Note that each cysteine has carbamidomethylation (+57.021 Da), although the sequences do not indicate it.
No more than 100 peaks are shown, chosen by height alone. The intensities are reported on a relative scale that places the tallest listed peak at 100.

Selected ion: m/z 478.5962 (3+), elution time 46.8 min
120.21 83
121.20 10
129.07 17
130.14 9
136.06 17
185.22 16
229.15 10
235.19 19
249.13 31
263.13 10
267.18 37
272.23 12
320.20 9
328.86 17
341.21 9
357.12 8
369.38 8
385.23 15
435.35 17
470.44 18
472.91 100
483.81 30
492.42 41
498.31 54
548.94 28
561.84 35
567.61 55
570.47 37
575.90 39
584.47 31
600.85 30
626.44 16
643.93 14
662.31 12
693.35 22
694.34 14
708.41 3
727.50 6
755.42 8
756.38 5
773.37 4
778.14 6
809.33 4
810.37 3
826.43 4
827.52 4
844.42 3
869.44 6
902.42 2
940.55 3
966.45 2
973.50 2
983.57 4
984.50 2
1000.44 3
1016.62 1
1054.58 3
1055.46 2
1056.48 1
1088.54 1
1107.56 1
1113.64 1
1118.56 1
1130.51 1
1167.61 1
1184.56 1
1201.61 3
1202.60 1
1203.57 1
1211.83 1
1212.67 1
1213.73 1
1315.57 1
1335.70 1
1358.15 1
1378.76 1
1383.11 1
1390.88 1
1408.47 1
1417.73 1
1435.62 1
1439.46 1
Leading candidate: RDILKENNIAFT, probability 0.99
Modifications: none
Molecular formula: C63H104N18O20
Cleavages seen: 9 of 11
From protein: Small ribosomal subunit protein mS31 (Mrps31, Q61733)
Neutral mass: 1432.767 Da
Annotated peaks: 267.18 y2 | 272.23 b2 | 385.23 b3 | 498.31 b4 | 626.44 b5 | 755.42 b6 | 869.44 b7 | 435.35 b7^2+ | 983.57 b8 | 492.42 b8^2+ | 328.86 b8^3+ | 548.94 b9^2+ | 584.47 b10^2+ | 249.13 y2-H2O | 320.20 y3-H2O | 662.31 y6-NH3 | 369.38 b6-H2O^2+ | 966.45 b8-NH3 | 129.07 a1 | 357.12 a3 | 470.44 a4 | 727.50 a6 | 472.91 prec-H2O^3+ | 120.21 immonium F | 756.38 b6 isotope | 984.50 b8 isotope

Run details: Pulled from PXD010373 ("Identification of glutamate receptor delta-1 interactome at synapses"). Sample organism: Mus musculus. Conditions of this sample: strain: Swiss; material: brain synaptic membrane fraction; time: postnatal day 15; extract: immunoprecipitation, on-bead tryptic digest. Digestion: trypsin. Measured on Orbitrap Fusion Lumos (HCD). The fragment scans are low resolution (about ±0.5 m/z).